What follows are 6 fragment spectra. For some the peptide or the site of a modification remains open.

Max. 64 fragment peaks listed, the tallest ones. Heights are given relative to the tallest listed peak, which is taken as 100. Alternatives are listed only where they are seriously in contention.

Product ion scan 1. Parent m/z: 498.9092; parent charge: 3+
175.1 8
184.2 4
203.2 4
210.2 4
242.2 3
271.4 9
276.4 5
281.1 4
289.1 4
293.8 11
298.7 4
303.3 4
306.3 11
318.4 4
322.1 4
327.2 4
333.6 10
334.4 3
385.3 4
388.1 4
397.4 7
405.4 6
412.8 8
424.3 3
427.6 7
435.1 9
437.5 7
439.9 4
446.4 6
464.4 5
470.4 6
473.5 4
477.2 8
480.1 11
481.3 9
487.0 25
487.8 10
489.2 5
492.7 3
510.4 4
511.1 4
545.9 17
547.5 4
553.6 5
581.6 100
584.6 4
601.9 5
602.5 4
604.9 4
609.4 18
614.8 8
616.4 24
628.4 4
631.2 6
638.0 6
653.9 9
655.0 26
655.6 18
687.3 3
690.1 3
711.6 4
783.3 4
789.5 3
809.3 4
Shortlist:
  WFAAQVHSYETR, probability 0.95
Modifications: none
Intensity explained: 32%
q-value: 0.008
Species: Verticillium longisporum
Assignments: 175.1 -> y1+, 306.3 -> a2+, 446.4 -> y7++, 510.4 -> y8++, 545.9 -> y9++ or b9++, 581.6 -> y10++, 655.0 -> y11++

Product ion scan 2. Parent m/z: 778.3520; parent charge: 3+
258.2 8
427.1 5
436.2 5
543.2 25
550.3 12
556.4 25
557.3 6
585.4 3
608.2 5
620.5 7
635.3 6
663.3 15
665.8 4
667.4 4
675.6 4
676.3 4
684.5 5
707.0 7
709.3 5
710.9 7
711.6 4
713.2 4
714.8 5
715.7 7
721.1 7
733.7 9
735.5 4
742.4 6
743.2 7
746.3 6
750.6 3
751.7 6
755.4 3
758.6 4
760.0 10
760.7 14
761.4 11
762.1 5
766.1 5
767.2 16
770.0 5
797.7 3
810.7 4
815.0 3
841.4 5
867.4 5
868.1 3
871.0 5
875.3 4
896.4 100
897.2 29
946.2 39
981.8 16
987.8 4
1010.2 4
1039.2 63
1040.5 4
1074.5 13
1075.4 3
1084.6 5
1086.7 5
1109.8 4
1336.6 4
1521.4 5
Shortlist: no peptide assigned

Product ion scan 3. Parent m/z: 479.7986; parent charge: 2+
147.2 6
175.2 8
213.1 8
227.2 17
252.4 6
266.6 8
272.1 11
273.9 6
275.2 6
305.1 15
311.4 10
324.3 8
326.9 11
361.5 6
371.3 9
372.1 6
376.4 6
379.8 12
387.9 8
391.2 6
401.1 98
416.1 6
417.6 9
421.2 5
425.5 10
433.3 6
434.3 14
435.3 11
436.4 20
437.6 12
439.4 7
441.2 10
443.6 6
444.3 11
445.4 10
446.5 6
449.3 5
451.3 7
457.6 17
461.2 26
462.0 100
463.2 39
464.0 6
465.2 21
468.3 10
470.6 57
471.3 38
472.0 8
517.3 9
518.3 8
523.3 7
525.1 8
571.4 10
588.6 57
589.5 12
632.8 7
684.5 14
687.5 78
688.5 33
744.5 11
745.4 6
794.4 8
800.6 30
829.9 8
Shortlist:
  SAIVAELKK, probability 0.95
Modifications: none
Intensity explained: 42%
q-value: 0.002
Assignments: 147.2 -> y1+, 275.2 -> y2+, 371.3 -> b4+, 401.1 -> y7++, 436.4 -> y8++, 470.6 -> precursor-H2O++, 517.3 -> y4+, 571.4 -> b6+, 588.6 -> y5+, 589.5 -> y5+ isotope, 684.5 -> b7+, 687.5 -> y6+, 688.5 -> y6+ isotope, 800.6 -> y7+

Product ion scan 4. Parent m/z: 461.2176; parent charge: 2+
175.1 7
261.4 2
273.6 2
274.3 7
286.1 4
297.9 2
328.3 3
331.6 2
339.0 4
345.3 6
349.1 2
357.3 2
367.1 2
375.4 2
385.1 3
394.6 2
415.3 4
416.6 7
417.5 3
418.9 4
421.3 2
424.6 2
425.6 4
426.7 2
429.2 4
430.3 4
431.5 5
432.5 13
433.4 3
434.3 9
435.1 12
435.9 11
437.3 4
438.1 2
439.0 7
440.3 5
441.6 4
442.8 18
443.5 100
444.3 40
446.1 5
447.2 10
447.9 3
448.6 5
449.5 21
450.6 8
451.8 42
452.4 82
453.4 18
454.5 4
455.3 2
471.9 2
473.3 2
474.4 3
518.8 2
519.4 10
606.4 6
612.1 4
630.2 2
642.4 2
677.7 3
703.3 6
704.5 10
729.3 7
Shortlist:
  EDASSSAVR, probability 0.95
Modifications: none
Intensity explained: 25%
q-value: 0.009
Assignments: 175.1 -> y1+, 274.3 -> y2+, 328.3 -> y3-NH3+, 345.3 -> y3+, 385.1 -> b4-H2O+, 415.3 -> y4-NH3+, 432.5 -> y4+, 433.4 -> y4+ isotope, 452.4 -> precursor-H2O++, 519.4 -> y5+, 606.4 -> y6+

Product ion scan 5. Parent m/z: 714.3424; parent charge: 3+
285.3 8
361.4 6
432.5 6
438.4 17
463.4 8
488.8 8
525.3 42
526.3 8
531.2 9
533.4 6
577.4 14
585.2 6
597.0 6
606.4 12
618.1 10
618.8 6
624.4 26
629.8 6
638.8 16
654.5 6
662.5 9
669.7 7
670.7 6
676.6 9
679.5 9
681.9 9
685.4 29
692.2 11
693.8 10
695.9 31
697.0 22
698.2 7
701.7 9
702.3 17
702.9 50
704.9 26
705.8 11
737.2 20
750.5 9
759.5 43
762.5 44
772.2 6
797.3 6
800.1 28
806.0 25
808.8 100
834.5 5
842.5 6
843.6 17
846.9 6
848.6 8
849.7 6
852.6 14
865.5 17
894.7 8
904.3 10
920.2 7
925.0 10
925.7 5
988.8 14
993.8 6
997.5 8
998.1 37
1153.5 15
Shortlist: none found

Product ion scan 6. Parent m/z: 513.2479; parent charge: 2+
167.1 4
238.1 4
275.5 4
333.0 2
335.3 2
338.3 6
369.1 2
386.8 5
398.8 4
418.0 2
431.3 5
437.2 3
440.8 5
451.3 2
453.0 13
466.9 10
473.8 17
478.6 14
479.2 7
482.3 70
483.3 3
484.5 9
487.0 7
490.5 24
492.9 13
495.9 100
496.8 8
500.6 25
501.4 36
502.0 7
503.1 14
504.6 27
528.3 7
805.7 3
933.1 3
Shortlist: not identified

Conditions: Sampled organism(s): Verticillium longisporum. Sample details: strain: Vl43; material: culture supernatant (exoproteome); medium: simulated xylem medium; time: 4 days in test medium after 4 days pre-culture. enzyme=trypsin. The measurements used LTQ Orbitrap Velos as the mass spectrometer and CID for fragmentation. Fragments were measured at unit resolution, so match them within 0.5 m/z.